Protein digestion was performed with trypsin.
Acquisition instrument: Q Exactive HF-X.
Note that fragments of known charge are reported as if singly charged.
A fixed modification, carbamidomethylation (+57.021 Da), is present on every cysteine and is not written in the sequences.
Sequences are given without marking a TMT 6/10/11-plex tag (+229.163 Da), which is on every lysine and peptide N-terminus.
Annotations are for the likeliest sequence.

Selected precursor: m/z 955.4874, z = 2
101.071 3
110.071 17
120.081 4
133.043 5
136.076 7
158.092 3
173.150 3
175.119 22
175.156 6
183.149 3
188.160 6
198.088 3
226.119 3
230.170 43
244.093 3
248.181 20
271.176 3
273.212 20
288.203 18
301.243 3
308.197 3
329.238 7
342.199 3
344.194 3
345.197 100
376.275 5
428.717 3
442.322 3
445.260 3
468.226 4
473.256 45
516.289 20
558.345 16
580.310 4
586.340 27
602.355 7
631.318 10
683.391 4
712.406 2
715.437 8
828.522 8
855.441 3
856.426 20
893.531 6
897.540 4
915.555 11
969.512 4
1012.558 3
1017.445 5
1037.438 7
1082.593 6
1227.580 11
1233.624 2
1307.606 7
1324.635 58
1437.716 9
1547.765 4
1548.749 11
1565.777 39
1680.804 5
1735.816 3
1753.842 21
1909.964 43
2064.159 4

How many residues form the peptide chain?
13 residues long.

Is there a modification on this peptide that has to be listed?
Yes: deamidation on N1.

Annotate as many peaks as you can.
[(175.12, "y1"), (288.20, "y2"), (580.31, "y4"), (1017.45, "y7"), (1227.58, "y9"), (1324.64, "y10"), (1437.72, "y11"), (1565.78, "y12"), (345.20, "b1"), (473.26, "b2"), (586.34, "b3"), (683.39, "b4"), (893.53, "b6"), (158.09, "y1-NH3"), (271.18, "y2-NH3"), (1307.61, "y10-NH3"), (1547.77, "y12-H2O"), (1548.75, "y12-NH3"), (445.26, "a2"), (558.35, "a3"), (1909.96, "prec"), (308.20, "LPP internal"), (468.23, "PPIC internal"), (101.07, "Imm-Q"), (133.04, "Imm-C(cam)"), (136.08, "Imm-Y"), (230.17, "whole tag")]

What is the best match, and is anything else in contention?
N(+0.98)QLPPICYNYEIR
Confidence: confident